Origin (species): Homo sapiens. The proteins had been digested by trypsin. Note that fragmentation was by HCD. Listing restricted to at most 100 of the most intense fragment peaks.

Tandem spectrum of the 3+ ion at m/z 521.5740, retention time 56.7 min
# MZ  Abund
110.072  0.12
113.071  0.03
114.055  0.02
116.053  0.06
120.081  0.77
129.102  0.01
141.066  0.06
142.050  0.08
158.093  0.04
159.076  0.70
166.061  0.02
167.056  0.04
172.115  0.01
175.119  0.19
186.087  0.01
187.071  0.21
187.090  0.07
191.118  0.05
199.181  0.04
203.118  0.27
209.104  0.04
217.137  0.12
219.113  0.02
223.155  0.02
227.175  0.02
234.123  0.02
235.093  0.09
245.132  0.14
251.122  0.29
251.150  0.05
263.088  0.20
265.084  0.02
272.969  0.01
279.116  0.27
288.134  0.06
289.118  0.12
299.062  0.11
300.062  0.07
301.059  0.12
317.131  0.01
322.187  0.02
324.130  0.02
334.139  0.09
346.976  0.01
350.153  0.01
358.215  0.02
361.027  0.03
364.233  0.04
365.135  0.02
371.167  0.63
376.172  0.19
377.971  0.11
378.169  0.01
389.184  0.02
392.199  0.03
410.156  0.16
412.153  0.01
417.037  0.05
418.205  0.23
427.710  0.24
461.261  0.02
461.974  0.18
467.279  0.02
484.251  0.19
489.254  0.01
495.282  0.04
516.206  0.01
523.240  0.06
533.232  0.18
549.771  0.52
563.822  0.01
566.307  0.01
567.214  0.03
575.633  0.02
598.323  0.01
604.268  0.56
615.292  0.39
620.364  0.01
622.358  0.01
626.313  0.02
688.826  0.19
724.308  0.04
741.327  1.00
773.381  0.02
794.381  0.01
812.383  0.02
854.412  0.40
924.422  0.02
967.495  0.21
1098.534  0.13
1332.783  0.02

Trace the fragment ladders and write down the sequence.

Precursor neutral mass is 1561.700 Da (m/z 521.5740, charge state 3+).

The y-ion series, read from the C-terminus, with a start of 19.018 (water plus a proton):
y1 175.119: +156.101 = R
y3 418.205: +243.086 = perhaps D + Q, or E + N, or G + W (order unknown)
y4 533.232: +115.027 = D
y5 604.268: +71.036 = A
y6 741.327: +137.059 = H
y7 854.412: +113.085 = L/I
y8 967.495: +113.083 = L/I
y9 1098.534: +131.039 = M
Interval from the last y ion to the full peptide (MH+): 464.17 = a stretch of undetermined residues

b ladder, starting at 1.007 for a proton, read from the N-terminus:
b? 187.071: +186.064 = perhaps W, or A + D, or E + G (order unknown)
b? 334.139: +147.068 = F

Across the two ladders, b 334.139 to the complement of y 1098.534: 131.04 = M

Sequence with mass gaps: [186.064 Da]FMMLLHAD[243.086 Da]R. L stands for leucine or isoleucine, which have the same mass.

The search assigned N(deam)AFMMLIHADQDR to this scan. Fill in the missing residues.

The gap of 186.064 is N(deam)A, calculated 186.064.
The gap of 243.086 is QD, calculated 243.086.
Whole peptide: calculated 1561.702 Da, measured 1561.700.

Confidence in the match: almost certain
Annotated peaks: {"741.33": "y6", "120.08": "imm(F)", "159.08": "a2", "371.17": "y6(2+)", "604.27": "y5", "549.77": "y9(2+)", "854.41": "y7", "615.29": "y10(2+)", "251.12": "internal FM-CO", "279.12": "internal FM", "427.71": "y7(2+)", "418.21": "y3", "187.07": "b2", "967.50": "y8", "263.09": "internal MM", "376.17": "internal MML", "688.83": "y11(2+)", "175.12": "y1", "484.25": "y8(2+)", "533.23": "y4", "410.16": "internal FMM", "245.13": "internal ML", "1098.53": "y9", "110.07": "imm(H)", "217.14": "internal ML-CO", "235.09": "internal MM-CO", "334.14": "b3", "523.24": "internal FMML", "251.15": "internal IH", "191.12": "internal AF-CO", "158.09": "y1-NH3", "199.18": "internal LI-CO", "209.10": "internal HA", "364.23": "internal LIH", "219.11": "internal AF", "322.19": "internal IHA", "358.22": "internal MLI", "223.16": "internal IH-CO", "324.13": "internal HAD", "227.18": "internal LI", "350.15": "internal AFM", "516.21": "y4-NH3", "489.25": "internal MMLI"}